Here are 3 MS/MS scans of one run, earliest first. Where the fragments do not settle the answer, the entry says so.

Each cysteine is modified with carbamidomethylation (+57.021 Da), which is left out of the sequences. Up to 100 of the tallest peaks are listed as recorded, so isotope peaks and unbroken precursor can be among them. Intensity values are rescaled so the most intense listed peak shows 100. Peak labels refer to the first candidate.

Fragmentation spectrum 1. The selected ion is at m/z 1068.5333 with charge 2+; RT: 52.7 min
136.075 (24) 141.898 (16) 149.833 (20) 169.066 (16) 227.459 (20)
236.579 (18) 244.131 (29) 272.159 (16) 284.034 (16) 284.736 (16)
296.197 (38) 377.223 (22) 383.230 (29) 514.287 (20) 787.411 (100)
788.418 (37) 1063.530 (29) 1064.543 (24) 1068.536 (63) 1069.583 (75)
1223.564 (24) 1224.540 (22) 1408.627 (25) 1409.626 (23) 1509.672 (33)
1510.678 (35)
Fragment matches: 377.22 [y3], 787.41 [y7], 1063.53 [y9], 1223.56 [y10], 1408.63 [y12], 1509.67 [y13], 514.29 [b5], 296.20 [b3-H2O], 272.16 [int(TVA)], 788.42 [y7 M+1], 1064.54 [y9 M+1], 1409.63 [y12 M+1], 1510.68 [y13 M+1]
Likeliest peptide: LTVAEITNACFEPANQMVK (0.45); or ITVAEITNACFEPANQMVK (0.45)
Mass alone cannot separate the I and L versions.

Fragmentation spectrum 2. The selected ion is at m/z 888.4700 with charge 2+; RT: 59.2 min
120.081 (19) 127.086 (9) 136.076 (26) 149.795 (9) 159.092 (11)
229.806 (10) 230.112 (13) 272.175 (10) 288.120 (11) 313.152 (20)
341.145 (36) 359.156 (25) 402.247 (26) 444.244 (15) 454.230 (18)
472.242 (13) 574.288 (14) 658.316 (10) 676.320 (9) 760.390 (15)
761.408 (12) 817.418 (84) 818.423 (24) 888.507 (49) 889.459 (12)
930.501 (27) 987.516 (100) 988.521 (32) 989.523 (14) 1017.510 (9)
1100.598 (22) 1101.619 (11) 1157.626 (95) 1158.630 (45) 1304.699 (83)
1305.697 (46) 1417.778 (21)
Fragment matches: 1304.70 [y13], 1417.78 [y14], 230.11 [b2], 359.16 [b3], 472.24 [b4], 1157.63 [b10], 341.15 [b3-H2O], 454.23 [b4-H2O], 444.24 [a4], 288.12 [int(TAD)], 120.08 [Imm-F], 1158.63 [b10 M+1], 1305.70 [y13 M+1]
Likeliest peptide: QTEINLPFITADASGAK (0.60); or another sequence or form (0.40)

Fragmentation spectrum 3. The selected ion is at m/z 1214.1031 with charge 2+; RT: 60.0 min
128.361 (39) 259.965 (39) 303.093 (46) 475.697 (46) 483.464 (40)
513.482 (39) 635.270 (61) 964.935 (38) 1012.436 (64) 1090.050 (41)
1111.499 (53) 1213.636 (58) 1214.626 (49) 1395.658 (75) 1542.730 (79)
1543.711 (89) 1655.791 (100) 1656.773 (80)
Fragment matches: 635.27 [y7], 1012.44 [y10], 1111.50 [y11], 1395.66 [y14], 1542.73 [y15], 1655.79 [y16]
Likeliest peptide: VASTENGIIFGNIVYDVSGGSGDR (0.90)

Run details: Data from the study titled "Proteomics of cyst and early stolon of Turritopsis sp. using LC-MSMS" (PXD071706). The digestion used trypsin. Acquisition details: instrument LTQ Orbitrap, fragmentation HCD.